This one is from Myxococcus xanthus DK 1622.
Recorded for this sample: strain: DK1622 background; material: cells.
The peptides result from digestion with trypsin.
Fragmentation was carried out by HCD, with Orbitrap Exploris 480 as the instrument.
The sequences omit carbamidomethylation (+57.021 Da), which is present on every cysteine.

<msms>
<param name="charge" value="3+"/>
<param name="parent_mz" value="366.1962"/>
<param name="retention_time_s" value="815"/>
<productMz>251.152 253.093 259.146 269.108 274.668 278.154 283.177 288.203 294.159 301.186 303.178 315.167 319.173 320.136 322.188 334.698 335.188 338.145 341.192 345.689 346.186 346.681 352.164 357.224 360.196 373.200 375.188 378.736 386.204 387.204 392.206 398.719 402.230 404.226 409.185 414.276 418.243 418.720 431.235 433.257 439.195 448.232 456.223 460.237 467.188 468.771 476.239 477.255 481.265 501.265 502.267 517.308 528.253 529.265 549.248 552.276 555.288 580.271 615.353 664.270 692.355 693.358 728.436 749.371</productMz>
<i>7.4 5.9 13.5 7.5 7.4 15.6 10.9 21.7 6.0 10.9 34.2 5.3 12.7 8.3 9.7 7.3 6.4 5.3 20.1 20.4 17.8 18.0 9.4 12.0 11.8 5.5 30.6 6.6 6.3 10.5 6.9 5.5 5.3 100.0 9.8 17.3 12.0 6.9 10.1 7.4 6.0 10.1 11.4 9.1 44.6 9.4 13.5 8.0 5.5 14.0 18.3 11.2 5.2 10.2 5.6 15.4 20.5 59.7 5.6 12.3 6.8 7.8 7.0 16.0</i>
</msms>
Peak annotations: y3 +AGR 303.178, y4 +T 404.226, y5 +I 517.308, b3 +HAE 338.145, b4 +E 467.188, b5 +L 580.271, b6 +I 693.358, b3-H2O 320.136, a4 439.195, a5 552.276, precursor-H2O(3+) 360.196
Best hit: HAEELITAGR [99%]
Mods: none | Calculated monoisotopic mass: 1095.5673 Da | Error: -0.5 ppm | Explained intensity: 35% | Bonds covered: 5 of 9 | Source protein: Pseudouridine synthase (rluB, Q1D5Q2) | Location: 20-29 | Protein's organism: Myxococcus xanthus | Measured neutral mass: 1095.567 Da
Probably mixed in: NKPHVNIGTIGHVDHGK [z=5] - y3 341.192, y4 456.223, b4 477.255, y5 555.288, y7 749.371